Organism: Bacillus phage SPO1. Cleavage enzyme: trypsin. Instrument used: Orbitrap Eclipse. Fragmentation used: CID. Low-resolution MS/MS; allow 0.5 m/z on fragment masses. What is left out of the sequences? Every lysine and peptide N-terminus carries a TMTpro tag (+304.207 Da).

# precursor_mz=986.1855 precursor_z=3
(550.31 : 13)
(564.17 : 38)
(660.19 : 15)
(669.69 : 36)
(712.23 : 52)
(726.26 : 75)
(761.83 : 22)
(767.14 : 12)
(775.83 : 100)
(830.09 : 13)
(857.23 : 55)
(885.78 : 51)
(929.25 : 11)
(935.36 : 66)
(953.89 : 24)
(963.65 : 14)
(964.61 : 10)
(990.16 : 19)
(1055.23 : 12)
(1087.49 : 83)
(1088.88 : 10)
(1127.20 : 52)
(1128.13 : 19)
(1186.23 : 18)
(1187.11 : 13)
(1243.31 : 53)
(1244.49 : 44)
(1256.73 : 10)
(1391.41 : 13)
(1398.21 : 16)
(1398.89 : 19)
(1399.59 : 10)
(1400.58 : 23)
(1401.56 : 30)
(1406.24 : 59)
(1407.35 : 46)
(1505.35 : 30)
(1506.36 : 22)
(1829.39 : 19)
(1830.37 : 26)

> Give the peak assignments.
[(564.17, "b7++"), (660.19, "b3+"), (669.69, "b9++"), (726.26, "b10++"), (775.83, "b11++"), (830.09, "y7+"), (857.23, "b12++"), (885.78, "b13++"), (929.25, "y8+"), (935.36, "b14++"), (963.65, "b15++"), (990.16, "b6+"), (1055.23, "b17-NH3++ or b17-H2O++"), (1087.49, "y10+"), (1127.20, "b7+"), (1128.13, "b7+ isotope"), (1186.23, "y11+"), (1187.11, "y11+ isotope"), (1243.31, "y12+"), (1244.49, "y12+ isotope"), (1256.73, "b20++"), (1391.41, "b23++"), (1406.24, "y13+"), (1407.35, "y13+ isotope"), (1505.35, "y14+"), (1506.36, "y14+ isotope")]

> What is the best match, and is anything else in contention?
NLQNTDHPNIVYGVGTVQEEVGLR 0.99

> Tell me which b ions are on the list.
b3, b6, b7, b9, b10, b11, b12, b13, b14, b15, b20 and b23.

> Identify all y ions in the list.
y7, y8, y10, y11, y12, y13 and y14.

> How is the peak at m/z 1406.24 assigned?
You are looking at y13+ at m/z 1406.24, which corresponds to the last 13 residues (YGVGTVQEEVGLR), charge 1+.

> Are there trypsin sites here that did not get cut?
Count: 0.